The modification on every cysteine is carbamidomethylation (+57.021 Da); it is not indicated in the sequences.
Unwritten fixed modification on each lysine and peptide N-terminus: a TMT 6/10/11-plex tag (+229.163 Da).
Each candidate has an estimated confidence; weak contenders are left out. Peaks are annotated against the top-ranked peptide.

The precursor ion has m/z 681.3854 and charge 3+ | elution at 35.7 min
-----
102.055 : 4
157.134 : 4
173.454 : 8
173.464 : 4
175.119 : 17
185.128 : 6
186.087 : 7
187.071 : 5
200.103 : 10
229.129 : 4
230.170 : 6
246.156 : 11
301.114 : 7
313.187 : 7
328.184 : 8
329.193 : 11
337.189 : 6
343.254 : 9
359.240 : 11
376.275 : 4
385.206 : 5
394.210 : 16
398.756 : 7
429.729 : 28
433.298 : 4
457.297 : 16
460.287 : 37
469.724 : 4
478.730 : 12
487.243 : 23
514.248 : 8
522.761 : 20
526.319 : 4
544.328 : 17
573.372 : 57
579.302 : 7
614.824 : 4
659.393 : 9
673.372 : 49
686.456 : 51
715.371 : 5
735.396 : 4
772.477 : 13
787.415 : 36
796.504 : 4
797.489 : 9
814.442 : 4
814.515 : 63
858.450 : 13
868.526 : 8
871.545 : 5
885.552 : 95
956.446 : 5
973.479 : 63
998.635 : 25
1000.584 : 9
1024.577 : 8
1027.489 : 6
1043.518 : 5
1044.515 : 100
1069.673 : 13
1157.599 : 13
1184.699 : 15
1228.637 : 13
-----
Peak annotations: 102.055 is E immonium | 157.134 is int(AL-CO) | 175.119 is y1 | 185.128 is int(AL) | 186.087 is int(NA) | 187.071 is int(AD) | 200.103 is int(AQ) | 229.129 is y2-NH3 | 230.170 is whole tag | 246.156 is y2 | 301.114 is int(NAD) | 313.187 is int(LAQ) | 343.254 is b1 | 359.240 is y3 | 398.756 is y7-H2O++ | 457.297 is b2 | 460.287 is y4 | 526.319 is b3-H2O | 544.328 is b3 | 573.372 is y5 | 673.372 is b4 | 686.456 is y6 | 787.415 is b5 | 796.504 is y7-H2O | 797.489 is y7-NH3 | 814.515 is y7 | 858.450 is b6 | 868.526 is y8-NH3 | 885.552 is y8 | 956.446 is b7-NH3 | 973.479 is b7 | 998.635 is y9 | 1027.489 is b8-NH3 | 1044.515 is b8 | 1069.673 is y10 | 1157.599 is b9 | 1184.699 is y11 | 1228.637 is b10
Interpretation: INSENADALAQLLTLAR - 0.99
Modifications: only the fixed ones; Molecular formula: C85[13C]4H153N24[15N]O29; Calculated mass: 2041.1371 Da; Share of listed intensity explained: 78%; Bonds covered: 16 of 16; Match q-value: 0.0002; Source protein: E3 ubiquitin-protein ligase UBR1 (UBR1, Q8IWV7); Protein positions: 1218-1234; Precursor neutral mass: 2041.134 Da

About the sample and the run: The sample was prepared from Homo sapiens. Sample details: material: sperm from semen; clinical group: normal. Digestion was done with trypsin. The instrument was Orbitrap Fusion, and the fragmentation method was HCD.